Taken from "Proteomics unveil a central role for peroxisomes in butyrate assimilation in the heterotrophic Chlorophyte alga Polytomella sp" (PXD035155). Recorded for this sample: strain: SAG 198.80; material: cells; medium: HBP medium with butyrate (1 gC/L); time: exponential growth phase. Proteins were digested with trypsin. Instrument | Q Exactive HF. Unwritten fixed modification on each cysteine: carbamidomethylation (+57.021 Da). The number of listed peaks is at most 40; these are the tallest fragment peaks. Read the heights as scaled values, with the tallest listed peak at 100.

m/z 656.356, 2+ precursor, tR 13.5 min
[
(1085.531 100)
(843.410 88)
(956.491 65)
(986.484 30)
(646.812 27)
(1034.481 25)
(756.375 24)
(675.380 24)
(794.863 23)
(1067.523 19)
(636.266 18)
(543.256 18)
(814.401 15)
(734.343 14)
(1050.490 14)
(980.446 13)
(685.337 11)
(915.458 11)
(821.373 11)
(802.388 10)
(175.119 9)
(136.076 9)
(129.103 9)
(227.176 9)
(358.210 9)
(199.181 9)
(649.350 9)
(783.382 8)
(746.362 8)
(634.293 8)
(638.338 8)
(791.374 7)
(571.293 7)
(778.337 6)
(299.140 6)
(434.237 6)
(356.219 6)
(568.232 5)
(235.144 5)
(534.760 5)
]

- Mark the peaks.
  175.119 y1 +R; 434.237 y4 +TAS; 571.293 y5 +H; 685.337 y6 +N; 756.375 y7 +A; 843.410 y8 +S; 956.491 y9 +L; 1085.531 y10 +E; 227.176 b2 +LL; 356.219 b3 +E; 1067.523 y10-H2O; 534.760 y10-NH3++; 199.181 a2

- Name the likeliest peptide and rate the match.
  1) LLELSANHTASR - 99%